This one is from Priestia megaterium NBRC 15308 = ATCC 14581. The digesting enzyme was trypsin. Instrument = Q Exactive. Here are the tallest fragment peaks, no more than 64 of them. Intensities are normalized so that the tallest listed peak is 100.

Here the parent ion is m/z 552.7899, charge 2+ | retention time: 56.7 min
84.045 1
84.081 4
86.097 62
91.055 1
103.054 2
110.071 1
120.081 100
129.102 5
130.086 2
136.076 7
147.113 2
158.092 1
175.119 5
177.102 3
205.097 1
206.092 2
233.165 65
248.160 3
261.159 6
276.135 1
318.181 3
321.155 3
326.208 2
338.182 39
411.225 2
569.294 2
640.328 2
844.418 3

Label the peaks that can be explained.
147.113: y1 +K
248.160: y2 +T
411.225: y3 +Y
569.294: y5 +GT
640.328: y6 +A
844.418: y8 +GF
261.159: b2 +FI
318.181: b3 +G
129.102: y1-18
130.086: y1-17
233.165: a2
177.102: int(GF-28)
205.097: int(GF)
276.135: int(GFA)
84.081: K-17 immonium
86.097: L/I immonium
120.081: F immonium
136.076: Y immonium

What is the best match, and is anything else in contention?
  FIGFAGTYTK | confident, 99%

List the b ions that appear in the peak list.
b2 and b3.

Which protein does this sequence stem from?
Lactonase, 7-bladed beta-propeller family protein (BG04_2595, A0A0B6AJR8), residues 7 to 16.